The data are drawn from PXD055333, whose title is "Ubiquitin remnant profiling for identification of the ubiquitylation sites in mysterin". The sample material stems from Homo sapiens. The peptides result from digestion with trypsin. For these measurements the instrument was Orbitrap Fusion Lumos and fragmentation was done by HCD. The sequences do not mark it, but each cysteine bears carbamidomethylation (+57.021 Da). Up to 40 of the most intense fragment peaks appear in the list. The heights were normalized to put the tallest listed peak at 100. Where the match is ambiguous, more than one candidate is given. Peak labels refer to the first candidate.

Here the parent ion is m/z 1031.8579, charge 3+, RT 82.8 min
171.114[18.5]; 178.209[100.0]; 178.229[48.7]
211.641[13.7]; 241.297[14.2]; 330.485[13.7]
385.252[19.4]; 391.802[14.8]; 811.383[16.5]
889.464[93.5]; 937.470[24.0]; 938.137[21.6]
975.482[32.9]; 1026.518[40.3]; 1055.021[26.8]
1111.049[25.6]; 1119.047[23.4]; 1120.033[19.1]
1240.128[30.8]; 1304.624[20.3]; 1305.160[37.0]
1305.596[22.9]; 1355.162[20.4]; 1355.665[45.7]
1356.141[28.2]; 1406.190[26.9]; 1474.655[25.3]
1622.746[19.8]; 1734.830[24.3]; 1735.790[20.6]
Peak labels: 889.46 y8, 1355.67 y22++ iso1, 1026.52 y9, 975.48 b16-NH3++, 1240.13 y20++, 1055.02 y18++, 1474.66 y13, 1734.83 y15, 1119.05 y19++, 1355.16 y22++, 1304.62 y21++, 171.11 b2, 811.38 y14++
Leading candidate: GILTTEK[GG]QNFLLFDMTTHPVTNTTEK
Reliability: probable
Modified residues: a diglycine remnant of ubiquitin on K7 | Precursor error: +1.0 ppm | Explained intensity: 47% | Cleavages seen: 11 of 25 | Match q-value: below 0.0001 | Species: Homo sapiens